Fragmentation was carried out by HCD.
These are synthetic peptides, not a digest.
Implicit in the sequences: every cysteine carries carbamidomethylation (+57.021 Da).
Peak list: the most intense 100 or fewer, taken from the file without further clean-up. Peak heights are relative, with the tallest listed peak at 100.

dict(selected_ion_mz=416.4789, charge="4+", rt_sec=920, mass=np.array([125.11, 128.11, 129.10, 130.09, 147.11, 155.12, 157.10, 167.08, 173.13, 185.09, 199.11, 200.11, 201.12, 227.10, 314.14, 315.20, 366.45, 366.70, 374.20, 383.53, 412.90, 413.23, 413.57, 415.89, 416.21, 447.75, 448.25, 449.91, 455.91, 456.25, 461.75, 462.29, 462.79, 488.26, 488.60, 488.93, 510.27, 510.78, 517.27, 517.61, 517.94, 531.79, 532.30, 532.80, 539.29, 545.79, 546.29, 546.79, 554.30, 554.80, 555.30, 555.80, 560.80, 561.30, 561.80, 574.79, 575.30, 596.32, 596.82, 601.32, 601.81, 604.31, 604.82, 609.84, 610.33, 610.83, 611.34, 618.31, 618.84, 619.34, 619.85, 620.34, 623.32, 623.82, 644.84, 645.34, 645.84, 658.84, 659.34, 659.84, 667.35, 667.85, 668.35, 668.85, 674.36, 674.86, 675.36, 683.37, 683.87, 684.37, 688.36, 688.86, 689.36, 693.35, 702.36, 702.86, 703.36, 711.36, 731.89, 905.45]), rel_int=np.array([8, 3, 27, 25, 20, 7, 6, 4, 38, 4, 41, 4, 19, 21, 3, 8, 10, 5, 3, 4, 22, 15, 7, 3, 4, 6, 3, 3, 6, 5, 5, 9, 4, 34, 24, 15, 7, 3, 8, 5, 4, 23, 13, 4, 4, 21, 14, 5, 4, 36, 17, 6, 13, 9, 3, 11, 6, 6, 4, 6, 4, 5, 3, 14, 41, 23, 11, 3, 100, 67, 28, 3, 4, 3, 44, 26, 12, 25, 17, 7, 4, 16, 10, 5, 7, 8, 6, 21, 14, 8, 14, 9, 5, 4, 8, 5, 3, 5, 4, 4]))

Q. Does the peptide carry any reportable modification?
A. No, there is none to report.

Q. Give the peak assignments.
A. y1 +K (147.11); y3 +PA (315.20); y8(2+) (462.29); y11(2+) +PSE (618.84); y11(3+) (412.90); y12(2+) +E (683.37); y12(3+) (455.91); y13(2+) +P (731.89); y13(3+) (488.26); y13(4+) (366.45); y14(3+) +S (517.27); b2 +LS (201.12); b12(2+) (674.86); y1-H2O (129.10); y1-NH3 (130.09); y11-H2O(2+) (609.84); y11-NH3(2+) (610.33); y12-H2O(2+) (674.36); a2 (173.13); internal-SP-CO (157.10); internal-SP-H2O (167.08); internal-SP (185.09); internal-PE-CO (199.11); internal-PE (227.10); internal-SPE (314.14); internal-PE-CO 13C (200.11); y13(4+) 13C (366.70); y11(3+) 13C (413.23); y11(3+) 13C2 (413.57); y12(3+) 13C (456.25); y8(2+) 13C (462.79); y13(3+) 13C (488.60); y13(3+) 13C2 (488.93); y14(3+) 13C (517.61); y14(3+) 13C2 (517.94); y11-NH3(2+) 13C (610.83); y11-NH3(2+) 13C2 (611.34); y11(2+) 13C (619.34); y11(2+) 13C2 (619.85); b12(2+) 13C (675.36); y12(2+) 13C (683.87); y12(2+) 13C2 (684.37)

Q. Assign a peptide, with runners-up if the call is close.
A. LSPEPSERRPQAPAK
Reliability: very high